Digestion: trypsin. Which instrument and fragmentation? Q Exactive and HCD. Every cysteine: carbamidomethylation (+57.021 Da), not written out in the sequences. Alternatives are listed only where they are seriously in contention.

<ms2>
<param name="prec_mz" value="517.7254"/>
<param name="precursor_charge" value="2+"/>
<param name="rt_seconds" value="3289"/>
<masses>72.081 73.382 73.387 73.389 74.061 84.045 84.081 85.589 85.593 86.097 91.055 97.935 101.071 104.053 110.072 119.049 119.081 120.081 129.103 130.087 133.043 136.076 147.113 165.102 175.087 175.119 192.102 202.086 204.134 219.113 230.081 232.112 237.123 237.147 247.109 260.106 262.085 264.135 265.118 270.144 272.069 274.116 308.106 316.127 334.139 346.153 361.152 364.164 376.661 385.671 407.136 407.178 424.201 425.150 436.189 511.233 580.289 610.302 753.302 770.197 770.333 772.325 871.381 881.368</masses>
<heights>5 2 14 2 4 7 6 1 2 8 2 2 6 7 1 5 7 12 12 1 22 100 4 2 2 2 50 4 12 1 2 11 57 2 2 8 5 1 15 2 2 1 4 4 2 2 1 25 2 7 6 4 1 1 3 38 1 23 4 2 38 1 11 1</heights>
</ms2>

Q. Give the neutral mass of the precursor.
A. The neutral mass is 1033.436 Da, from (m/z − 1.00728) × 2.

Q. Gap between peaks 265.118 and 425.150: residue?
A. That is a gap of 160.032, so it matches cysteine (C) with carbamidomethylation (residue mass 160.031).

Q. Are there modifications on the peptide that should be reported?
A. Modifications to report: none.

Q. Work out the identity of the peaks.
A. 147.113: y1+ | 204.134: y2+ | 364.164: y3+ | 511.233: y4+ | 610.302: y5+ | 770.333: y6+ | 385.671: y6++ | 871.381: y7+ | 436.189: y7++ | 265.118: b2+ | 425.150: b3+ | 129.103: y1-H2O+ | 130.087: y1-NH3+ | 346.153: y3-H2O+ | 753.302: y6-NH3+ | 247.109: b2-H2O+ | 407.136: b3-H2O+ | 237.123: a2+ | 232.112: internal CV-CO | 260.106: internal CV | 262.085: internal TC | 308.106: internal FC | 361.152: internal TCV | 72.081: imm V | 74.061: imm T | 84.081: imm K-NH3 | 120.081: imm F | 133.043: imm C(cam) | 136.076: imm Y

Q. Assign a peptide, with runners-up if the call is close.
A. YTCVFCGK, probability 99%

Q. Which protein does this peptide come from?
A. 60S ribosomal protein L37a (NEMVEDRAFT_v1g226223, A7RI41), residues 37 to 44.